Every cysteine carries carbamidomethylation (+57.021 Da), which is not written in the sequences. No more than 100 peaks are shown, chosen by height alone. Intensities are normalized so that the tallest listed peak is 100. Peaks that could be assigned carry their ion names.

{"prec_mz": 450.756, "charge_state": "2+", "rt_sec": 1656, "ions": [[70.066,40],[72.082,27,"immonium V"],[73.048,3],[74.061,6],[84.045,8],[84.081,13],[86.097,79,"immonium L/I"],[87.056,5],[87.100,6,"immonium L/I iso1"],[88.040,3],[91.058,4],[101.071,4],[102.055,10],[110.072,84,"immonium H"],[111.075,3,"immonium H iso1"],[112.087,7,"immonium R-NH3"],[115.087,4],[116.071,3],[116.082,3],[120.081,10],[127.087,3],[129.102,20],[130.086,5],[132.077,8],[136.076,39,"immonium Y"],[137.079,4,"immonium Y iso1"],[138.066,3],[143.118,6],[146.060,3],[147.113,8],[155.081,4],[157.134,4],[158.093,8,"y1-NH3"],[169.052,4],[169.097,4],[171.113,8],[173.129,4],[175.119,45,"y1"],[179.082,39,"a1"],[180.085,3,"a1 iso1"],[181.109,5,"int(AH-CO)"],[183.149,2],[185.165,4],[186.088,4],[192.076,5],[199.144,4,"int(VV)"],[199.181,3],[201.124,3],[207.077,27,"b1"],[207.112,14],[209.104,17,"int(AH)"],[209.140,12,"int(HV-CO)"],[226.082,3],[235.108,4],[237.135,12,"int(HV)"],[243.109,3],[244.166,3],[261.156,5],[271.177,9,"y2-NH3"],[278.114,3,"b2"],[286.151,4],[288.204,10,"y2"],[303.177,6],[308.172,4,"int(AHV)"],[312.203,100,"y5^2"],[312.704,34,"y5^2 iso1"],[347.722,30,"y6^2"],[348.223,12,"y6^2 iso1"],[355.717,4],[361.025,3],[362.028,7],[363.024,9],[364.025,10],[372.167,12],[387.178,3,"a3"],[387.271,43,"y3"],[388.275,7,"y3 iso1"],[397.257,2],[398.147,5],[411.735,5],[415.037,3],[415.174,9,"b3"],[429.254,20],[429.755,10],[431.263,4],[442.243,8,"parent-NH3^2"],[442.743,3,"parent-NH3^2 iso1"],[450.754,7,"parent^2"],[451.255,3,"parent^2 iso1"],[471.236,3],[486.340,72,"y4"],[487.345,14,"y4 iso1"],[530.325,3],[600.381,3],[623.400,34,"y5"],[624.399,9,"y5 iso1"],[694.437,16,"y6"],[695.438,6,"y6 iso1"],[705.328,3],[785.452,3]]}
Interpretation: [Carbamyl]-YAHVVLR
Confidence: 0.90
Elemental formula: C41H65N13O10
Monoisotopic mass: 899.4977 Da
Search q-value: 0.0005
Observed mass: 899.497 Da

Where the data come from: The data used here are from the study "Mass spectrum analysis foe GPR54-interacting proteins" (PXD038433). organism=Mus musculus. Anti-Gpr54 co-IP from RAW264.7 whole-cell lysates; on-bead urea/DTT/iodoacetamide, trypsin digestion; nanoLC C18 (15 cm MagicC18) 100 min acetonitrile gradient; Q Exactive data-dependent top-10 MS/MS; Proteome Discoverer label-free search. The sample: strain: RAW264.7; material: macrophage cell line whole-cell lysate; time: 20 minutes; extract: anti-Gpr54 immunoprecipitation, on-bead tryptic digest. Proteolytic enzyme: trypsin. Instrument: Q Exactive, HCD.